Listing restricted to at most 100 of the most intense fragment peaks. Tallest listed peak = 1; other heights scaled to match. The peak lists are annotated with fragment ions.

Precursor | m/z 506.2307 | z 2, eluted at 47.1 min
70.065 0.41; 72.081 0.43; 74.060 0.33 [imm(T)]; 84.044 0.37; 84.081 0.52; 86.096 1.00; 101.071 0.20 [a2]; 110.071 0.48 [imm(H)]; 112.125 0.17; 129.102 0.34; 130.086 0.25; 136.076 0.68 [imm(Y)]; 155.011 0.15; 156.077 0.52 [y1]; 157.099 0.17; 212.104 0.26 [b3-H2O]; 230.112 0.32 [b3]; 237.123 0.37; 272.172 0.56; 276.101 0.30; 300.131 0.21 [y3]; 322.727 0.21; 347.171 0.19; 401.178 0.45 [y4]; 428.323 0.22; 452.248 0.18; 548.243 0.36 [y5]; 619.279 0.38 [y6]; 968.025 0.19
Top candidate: GATYAFTGSH
Posterior probability: 0.99
Molecular formula: C45H62N12O15
Theoretical neutral mass: 1010.4458 Da
Intensity explained: 41%
Bond coverage: 6 of 9
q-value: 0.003
Observed mass: 1010.447 Da
Specificity: one end was not made by the enzyme
Order not shown by the fragments: G1-T3, G8-S9

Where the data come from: Organism: Mus musculus. The study profiles the proteins of mouse cochlear endolymph and perilymph to infer their roles in cochlear homeostasis. Fluid from C57BL/6J mice was analysed by LC-MS/MS. Recorded for this sample: strain: C57BL/6J. Digestion protease: trypsin. Mass spectrometer: Q Exactive.